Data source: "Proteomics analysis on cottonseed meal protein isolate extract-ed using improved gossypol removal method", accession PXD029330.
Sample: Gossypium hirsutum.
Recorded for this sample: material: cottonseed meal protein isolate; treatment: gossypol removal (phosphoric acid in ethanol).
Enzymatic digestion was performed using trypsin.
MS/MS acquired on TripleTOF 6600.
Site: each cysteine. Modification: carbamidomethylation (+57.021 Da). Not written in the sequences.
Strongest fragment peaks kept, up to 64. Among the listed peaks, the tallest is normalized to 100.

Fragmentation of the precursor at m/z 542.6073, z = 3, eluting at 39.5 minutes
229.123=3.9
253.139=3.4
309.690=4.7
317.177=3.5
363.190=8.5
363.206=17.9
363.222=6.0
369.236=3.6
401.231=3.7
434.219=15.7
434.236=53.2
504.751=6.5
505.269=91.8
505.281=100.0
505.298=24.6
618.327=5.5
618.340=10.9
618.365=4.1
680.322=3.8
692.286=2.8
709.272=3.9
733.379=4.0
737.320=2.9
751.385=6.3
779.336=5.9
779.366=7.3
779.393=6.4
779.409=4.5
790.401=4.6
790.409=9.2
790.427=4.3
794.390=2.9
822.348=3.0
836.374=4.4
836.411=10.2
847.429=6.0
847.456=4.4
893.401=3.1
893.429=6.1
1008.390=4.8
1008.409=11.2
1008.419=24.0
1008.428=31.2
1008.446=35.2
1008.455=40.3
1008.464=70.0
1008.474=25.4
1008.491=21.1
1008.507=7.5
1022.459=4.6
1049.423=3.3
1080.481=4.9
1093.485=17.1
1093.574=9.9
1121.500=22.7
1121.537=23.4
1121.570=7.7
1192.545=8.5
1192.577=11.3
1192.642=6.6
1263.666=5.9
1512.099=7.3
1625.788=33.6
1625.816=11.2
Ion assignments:
434.236,y4
505.269,y5
253.139,y5^2
618.365,y6
733.379,y7
790.409,y8
847.429,y9
680.322,b5
779.393,b6
836.411,b7
893.429,b8
1008.455,b9
1121.537,b10
1192.577,b11
751.385,a6
1625.816,parent
Peptide call: WLHENVGGDIAASTR [99%]
Theoretical neutral mass: 1624.7958 Da
Precursor error: +2.6 ppm
Explained intensity: 32%
Cleavages seen: 7 of 14
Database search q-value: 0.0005
Observed mass: 1624.800 Da